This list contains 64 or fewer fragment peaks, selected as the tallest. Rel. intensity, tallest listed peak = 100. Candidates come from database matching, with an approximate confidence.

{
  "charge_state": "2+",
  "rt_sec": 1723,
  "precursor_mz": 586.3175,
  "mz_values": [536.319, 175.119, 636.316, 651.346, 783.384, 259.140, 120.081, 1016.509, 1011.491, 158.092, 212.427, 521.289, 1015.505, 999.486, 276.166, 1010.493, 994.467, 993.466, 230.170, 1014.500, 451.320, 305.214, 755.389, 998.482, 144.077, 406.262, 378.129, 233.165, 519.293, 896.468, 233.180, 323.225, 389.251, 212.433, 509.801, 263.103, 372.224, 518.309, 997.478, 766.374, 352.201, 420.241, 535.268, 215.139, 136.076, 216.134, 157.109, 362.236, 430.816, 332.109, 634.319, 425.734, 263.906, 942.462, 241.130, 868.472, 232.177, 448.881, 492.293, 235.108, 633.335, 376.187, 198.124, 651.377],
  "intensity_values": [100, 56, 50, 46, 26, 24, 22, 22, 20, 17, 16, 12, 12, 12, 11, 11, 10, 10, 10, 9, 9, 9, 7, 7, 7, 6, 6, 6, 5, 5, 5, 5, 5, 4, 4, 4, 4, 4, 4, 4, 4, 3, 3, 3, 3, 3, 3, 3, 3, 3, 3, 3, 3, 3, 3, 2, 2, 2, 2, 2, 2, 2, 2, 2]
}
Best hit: (+304.21)-TDDFITR 0.99
Formula: C45[13C]7H83N11[15N]2O17
Precursor error: -0.1 ppm
Precursor neutral mass: 1170.620 Da
Residues whose order the peaks leave open: none
Fragment annotation:
y1 175.119
y2 276.166
y3 389.251
y4 536.319
y5 651.346
y6 766.374
b1 406.262
b2 521.289
b3 636.316
b4 783.384
b5 896.468
y1-H2O 157.109
y1-NH3 158.092
y2-NH3 259.140
y3-NH3 372.224
y4-H2O 518.309
y4-NH3 519.293
y5-H2O 633.335
y5-NH3 634.319
a4 755.389
a5 868.472
int IT 215.139
int DF-CO 235.108
int DF 263.103
int DFI 376.187
int DDF 378.129
Imm-F 120.081
intact tag 305.214

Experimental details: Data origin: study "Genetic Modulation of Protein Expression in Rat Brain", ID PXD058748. Sample origin: Rattus norvegicus. Experimental condition: material: whole brain. Cleavage enzyme: trypsin. The mass spectrometer used was Orbitrap Fusion, with HCD as the fragmentation method.